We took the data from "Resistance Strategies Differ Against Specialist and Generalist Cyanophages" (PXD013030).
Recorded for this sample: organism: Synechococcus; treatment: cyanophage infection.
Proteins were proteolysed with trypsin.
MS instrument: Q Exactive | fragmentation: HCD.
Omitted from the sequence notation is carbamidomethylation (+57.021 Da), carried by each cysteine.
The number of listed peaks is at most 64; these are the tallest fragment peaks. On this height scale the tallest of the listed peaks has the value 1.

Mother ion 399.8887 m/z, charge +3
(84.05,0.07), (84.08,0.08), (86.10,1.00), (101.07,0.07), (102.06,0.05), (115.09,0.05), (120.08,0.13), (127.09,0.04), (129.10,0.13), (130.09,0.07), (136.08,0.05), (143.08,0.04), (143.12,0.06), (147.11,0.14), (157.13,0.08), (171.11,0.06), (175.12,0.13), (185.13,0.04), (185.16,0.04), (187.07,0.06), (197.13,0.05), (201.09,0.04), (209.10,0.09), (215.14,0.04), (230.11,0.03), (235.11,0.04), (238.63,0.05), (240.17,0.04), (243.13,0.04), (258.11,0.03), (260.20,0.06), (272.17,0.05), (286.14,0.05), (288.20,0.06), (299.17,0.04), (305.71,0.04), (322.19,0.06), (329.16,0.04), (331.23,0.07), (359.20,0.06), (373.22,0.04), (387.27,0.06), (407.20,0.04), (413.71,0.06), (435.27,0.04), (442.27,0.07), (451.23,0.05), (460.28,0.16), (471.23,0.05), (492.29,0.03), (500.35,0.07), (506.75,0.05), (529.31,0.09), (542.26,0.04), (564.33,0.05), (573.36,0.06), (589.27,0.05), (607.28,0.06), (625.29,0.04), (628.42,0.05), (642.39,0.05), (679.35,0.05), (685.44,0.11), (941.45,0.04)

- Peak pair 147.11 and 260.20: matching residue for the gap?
  A difference of 113.09 is observed; it matches leucine or isoleucine (L/I), residue mass 113.08.

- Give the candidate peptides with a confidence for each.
  AHLESSLEALK, very high, 99%

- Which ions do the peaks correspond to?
  84.05 imm E-H2O
84.08 imm K-NH3
86.10 imm L/I
102.06 imm E
129.10 y1-H2O
130.09 y1-NH3
147.11 y1
157.13 internal-AL-CO
185.13 internal-AL
201.09 internal-EA
209.10 b2
215.14 internal-LE-CO
243.13 internal-LE
260.20 y2
322.19 b3
331.23 y3
451.23 b4
460.28 y4
573.36 y5
607.28 b6-H2O
625.29 b6

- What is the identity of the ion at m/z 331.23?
  Assignment for m/z 331.23: y3, i.e. the last 3 residues (ALK), charge 1+.

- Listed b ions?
  b2, b3, b4 and b6.

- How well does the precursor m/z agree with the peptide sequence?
  Error in ppm: +3.5 (calculated m/z 399.8873).

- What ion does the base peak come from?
  m/z 86.10 corresponds to imm L/I, i.e. the immonium ion of leucine or isoleucine.